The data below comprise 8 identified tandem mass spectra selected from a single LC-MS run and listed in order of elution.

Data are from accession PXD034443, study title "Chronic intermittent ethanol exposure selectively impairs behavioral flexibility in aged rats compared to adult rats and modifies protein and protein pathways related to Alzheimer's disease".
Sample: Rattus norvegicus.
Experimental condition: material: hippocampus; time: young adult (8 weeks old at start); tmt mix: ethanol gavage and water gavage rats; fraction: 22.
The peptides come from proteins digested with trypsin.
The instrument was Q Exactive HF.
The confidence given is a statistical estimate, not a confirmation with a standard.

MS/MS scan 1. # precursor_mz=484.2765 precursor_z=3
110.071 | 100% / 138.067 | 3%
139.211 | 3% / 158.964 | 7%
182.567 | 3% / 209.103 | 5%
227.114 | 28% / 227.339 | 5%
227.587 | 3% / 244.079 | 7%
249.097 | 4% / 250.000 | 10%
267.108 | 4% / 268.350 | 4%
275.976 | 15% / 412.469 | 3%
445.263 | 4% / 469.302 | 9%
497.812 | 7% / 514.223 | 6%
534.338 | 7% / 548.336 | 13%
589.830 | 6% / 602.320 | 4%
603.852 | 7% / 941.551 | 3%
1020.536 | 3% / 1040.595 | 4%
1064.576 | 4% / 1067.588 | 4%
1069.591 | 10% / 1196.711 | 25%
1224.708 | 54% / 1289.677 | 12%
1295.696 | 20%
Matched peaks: y2 +HA 227.114; y5 +GTE 514.223; b3(2+) +[TMTpro]-K[TMTpro]AE 469.302; b4(2+) +G 497.812; b5(2+) +T 548.336; b6 +E 1224.708; y2-H2O 209.103; b6-H2O(2+) 603.852; a6 1196.711; internal EH-H2O 249.097; internal EH 267.108; immonium H 110.071
Call: [TMTpro]-K[TMTpro]AEGTEHA 95%

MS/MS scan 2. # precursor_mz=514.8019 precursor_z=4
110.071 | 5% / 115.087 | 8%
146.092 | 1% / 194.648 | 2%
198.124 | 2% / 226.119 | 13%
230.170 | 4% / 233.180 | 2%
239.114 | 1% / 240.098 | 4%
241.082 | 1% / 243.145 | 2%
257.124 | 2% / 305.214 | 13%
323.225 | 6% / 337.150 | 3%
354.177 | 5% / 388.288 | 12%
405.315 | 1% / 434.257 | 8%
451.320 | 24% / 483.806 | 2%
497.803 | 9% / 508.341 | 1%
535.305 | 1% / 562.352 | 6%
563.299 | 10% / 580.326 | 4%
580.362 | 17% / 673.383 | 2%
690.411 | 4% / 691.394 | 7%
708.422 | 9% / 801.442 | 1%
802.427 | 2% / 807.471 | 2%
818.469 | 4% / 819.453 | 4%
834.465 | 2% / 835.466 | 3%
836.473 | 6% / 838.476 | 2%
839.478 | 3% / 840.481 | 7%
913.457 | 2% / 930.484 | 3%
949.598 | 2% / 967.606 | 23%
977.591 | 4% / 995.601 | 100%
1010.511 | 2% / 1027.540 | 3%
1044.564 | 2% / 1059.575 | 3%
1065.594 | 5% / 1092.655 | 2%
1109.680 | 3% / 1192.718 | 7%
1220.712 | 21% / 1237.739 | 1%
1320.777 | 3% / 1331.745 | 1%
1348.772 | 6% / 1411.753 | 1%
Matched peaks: y1 +K[TMTpro] 451.320; y2 +E 580.362; y3 +Q 708.422; y4 +Q 836.473; b1 +[TMTpro]-E 434.257; b2 +E 563.299; b3 +K[TMTpro] 995.601; b4 +P 1092.655; b5 +Q 1220.712; b6 +Q 1348.772; y2-H2O 562.352; y3-H2O 690.411; y3-NH3 691.394; y4-H2O 818.469; y4-NH3 819.453; y6-NH3 1044.564; b3-H2O 977.591; b6-NH3 1331.745; a2 535.305; a3 967.606; a5 1192.718; a6 1320.777; internal PQ-CO 198.124; internal PQ 226.119; internal QQ 257.124; internal PQQ 354.177; whole tag 305.214
Call: [TMTpro]-EEK[TMTpro]PQQQEK[TMTpro] 99%

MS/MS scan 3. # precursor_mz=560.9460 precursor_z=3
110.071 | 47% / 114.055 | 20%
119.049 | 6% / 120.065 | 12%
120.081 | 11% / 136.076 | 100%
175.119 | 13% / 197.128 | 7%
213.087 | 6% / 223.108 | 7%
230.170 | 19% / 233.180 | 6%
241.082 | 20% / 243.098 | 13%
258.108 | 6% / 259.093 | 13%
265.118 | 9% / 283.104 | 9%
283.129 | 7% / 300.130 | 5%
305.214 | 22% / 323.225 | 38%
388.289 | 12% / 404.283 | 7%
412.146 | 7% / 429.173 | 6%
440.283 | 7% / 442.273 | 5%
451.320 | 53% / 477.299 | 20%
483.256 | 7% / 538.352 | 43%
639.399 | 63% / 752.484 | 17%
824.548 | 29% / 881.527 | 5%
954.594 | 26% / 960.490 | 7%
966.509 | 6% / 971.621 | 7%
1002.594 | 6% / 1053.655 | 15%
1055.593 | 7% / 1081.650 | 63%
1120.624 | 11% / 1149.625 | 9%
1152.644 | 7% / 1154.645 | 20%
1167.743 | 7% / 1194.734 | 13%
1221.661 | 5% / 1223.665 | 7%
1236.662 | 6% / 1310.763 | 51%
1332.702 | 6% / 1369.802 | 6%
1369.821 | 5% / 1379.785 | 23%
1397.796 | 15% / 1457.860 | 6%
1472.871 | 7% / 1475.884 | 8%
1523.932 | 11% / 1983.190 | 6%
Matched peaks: y1 +K[TMTpro] 451.320; y2 +S 538.352; y3 +T 639.399; y4 +I 752.484; y5 +E 881.527; b1 +[Acetyl]-A 114.055; b2 +E 243.098; internal GNQ 300.130; internal EGNQ 429.173; whole tag 305.214
Call: [Acetyl]-AEEEGNQEITSK[TMTpro] 99%

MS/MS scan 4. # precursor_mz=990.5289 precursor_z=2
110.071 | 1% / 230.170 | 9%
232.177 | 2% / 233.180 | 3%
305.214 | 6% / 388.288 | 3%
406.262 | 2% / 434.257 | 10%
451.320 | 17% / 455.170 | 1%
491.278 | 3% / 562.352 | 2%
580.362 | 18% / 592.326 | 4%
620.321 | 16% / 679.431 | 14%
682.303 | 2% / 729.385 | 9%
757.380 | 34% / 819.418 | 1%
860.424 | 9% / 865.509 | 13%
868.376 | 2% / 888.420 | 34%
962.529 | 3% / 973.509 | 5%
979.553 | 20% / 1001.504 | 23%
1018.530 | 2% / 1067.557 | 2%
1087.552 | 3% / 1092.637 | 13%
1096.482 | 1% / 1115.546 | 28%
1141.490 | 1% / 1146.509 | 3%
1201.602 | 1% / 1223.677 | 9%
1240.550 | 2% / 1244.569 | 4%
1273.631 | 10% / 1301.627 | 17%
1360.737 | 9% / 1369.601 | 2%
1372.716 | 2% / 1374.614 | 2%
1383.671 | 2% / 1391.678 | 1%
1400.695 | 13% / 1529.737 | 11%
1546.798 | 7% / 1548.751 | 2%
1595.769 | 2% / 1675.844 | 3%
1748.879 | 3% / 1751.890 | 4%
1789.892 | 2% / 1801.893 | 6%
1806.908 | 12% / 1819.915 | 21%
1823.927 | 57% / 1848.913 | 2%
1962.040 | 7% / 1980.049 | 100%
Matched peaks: y1 +K[TMTpro] 451.320; y2 +E 580.362; y3 +V 679.431; y4 +W 865.509; y5 +N 979.553; y6 +I 1092.637; y7 +M 1223.677; y8 +H 1360.737; y10 +GE 1546.798; b1 +[TMTpro]-E 434.257; b2 +G 491.278; b3 +E 620.321; b4 +H 757.380; b5 +M 888.420; b6 +I 1001.504; b7 +N 1115.546; b8 +W 1301.627; b9 +V 1400.695; b10 +E 1529.737; y2-H2O 562.352; y5-NH3 962.529; b9-NH3 1383.671; a1 406.262; a3 592.326; a4 729.385; a5 860.424; a6 973.509; a7 1087.552; a8 1273.631; p 1980.049; internal GEHM 455.170; immonium H 110.071; whole tag 305.214
Call: [TMTpro]-EGEHMINWVEK[TMTpro] 99%

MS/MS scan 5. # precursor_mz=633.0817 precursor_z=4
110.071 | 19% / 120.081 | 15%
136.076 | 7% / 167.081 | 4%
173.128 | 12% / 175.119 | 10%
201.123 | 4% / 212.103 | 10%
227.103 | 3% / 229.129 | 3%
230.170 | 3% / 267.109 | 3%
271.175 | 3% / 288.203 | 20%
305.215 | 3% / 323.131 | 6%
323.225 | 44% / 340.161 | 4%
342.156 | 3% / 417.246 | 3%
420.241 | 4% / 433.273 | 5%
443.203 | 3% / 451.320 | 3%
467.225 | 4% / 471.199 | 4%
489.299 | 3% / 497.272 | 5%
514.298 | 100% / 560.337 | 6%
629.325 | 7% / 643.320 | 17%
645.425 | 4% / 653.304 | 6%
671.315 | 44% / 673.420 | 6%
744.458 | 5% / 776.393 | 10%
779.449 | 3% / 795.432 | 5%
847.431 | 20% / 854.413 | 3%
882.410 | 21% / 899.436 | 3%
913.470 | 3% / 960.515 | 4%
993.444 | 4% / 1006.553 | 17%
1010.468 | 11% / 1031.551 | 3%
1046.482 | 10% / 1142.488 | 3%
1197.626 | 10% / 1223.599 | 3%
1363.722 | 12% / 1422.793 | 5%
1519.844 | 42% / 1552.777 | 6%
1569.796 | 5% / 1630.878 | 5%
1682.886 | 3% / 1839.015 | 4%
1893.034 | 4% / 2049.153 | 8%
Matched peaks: y1 +R 175.119; y2 +L 288.203; y3 +E 417.246; y4 +P 514.298; y5 +D 629.325; y6 +F 776.393; y7 +A 847.431; y8 +L 960.515; y9 +A 1031.551; b12 1569.796; b13 +L 1682.886; y2-NH3 271.175; y4-NH3 497.272; y11-H2O 1197.626; b12-NH3 1552.777; internal PNQ 340.161; internal HGF 342.156; internal EHGF 471.199; immonium H 110.071; immonium F 120.081; whole tag 305.215
Call: [TMTpro]-TVEHGFPNQPSALAFDPELR 90%

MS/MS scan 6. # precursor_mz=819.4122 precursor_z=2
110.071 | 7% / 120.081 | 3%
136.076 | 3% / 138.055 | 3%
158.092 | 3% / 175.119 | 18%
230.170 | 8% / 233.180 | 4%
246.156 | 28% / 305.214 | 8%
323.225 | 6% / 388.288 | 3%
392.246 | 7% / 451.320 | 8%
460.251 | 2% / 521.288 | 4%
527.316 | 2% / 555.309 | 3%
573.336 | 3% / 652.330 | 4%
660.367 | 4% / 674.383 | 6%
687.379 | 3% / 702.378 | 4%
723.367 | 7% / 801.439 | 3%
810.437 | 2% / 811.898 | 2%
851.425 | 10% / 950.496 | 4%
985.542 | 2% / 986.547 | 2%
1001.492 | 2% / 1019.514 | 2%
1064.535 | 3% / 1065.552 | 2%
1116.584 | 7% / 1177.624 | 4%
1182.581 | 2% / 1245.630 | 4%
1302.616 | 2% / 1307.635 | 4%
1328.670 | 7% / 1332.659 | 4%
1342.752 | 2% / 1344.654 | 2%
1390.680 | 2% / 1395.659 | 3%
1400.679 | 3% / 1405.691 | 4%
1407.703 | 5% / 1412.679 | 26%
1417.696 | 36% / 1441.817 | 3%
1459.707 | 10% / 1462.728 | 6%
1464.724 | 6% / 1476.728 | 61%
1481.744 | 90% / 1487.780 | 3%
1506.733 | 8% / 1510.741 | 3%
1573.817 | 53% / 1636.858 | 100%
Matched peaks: y1 +R 175.119; y2 +A 246.156; y4 +VD 460.251; y5 +L 573.336; y6 +S 660.367; b1 +[TMTpro]-S 392.246; b2 +Y 555.309; b3 +F 702.378; y1-NH3 158.092; y9-CH4SO 1019.514; y10-CH4SO 1182.581; b6-CH4SO 1001.492; b9-CH4SO 1328.670; a2 527.316; a3 674.383; immonium F 120.081; immonium Y 136.076; whole tag 305.214
Call: [TMTpro]-SYFM[Oxidation]ESLVDAR 90%

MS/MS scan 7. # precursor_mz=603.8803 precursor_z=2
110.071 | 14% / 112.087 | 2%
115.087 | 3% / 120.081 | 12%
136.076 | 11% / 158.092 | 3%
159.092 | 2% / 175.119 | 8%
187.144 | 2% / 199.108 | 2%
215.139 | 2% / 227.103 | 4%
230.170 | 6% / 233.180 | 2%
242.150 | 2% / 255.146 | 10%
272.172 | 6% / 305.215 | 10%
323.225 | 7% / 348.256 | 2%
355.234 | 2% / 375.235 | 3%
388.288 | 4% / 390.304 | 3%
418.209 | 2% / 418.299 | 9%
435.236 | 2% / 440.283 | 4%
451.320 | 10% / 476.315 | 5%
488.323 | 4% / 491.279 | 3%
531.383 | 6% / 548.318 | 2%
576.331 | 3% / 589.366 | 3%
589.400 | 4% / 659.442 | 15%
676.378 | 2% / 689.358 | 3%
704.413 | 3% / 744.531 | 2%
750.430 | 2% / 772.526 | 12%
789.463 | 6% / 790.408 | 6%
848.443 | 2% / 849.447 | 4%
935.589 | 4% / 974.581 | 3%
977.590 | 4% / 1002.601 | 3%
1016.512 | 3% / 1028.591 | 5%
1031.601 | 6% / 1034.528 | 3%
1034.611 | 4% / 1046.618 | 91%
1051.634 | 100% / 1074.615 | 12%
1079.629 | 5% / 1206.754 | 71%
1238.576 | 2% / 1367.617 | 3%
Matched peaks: y1 +R 175.119; y2 +P 272.172; y3 +Y 435.236; y4 +L 548.318; y5 +Q 676.378; y6 +L 789.463; b1 +[TMTpro]-L 418.299; b2 +L 531.383; b3 +Q 659.442; b4 +L 772.526; b5 +Y 935.589; y1-NH3 158.092; y2-NH3 255.146; y3-NH3 418.209; a1 390.304; a4 744.531; p 1206.754; immonium R-NH3 112.087; immonium Y 136.076; whole tag 305.215
Call: [TMTpro]-LLQLYPR 99%

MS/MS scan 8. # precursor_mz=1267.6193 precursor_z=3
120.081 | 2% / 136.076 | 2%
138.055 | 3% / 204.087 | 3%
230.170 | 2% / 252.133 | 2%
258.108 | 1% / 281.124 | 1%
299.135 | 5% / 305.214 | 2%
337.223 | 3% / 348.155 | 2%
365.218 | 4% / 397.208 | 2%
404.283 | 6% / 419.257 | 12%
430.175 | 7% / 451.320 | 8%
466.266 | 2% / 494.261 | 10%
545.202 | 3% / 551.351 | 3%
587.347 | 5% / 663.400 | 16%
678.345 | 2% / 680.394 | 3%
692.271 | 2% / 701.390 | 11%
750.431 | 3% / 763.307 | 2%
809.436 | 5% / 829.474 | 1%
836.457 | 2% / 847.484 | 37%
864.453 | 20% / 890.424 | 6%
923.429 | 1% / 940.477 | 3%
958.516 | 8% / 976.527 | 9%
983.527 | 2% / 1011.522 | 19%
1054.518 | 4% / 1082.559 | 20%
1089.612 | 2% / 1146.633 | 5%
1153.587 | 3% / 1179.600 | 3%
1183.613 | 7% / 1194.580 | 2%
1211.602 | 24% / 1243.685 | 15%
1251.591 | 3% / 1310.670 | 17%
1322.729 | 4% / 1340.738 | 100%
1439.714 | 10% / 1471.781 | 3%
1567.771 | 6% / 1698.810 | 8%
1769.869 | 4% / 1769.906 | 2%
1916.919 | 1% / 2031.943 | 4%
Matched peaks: y1 +K[TMTpro] 451.320; y3 +PD 663.400; y4 +S 750.431; y5 +P 847.484; y6 +E 976.527; y7 +I 1089.612; y8 +G 1146.633; y9 +P 1243.685; y10 +P 1340.738; y11 +M 1471.781; y14 +PSN 1769.906; b1 +[TMTpro]-N 419.257; b3 +PA 587.347; b4 +N 701.390; b5 +Y 864.453; b6 +F 1011.522; b7 +A 1082.559; b8 +E 1211.602; b9 +V 1310.670; b10 +E 1439.714; b11 +Q 1567.771; b12 +M 1698.810; b14 +AF 1916.919; b15 +D 2031.943; y5-H2O 829.474; y6-H2O 958.516; y10-H2O 1322.729; b8-NH3 1194.580; a5 836.457; a6 983.527; a8 1183.613; internal PPG 252.133; internal EQ 258.108; internal PSN-H2O 281.124; internal PSN 299.135; internal FAE 348.155; internal PPGI 365.218; internal PGIE 397.208; internal PSNM 430.175; internal PPGIE 494.261; immonium F 120.081; immonium Y 136.076; whole tag 305.214
Call: [TMTpro]-NPANYFAEVEQMAFDPSNMPPGIEPSPDK[TMTpro] 99%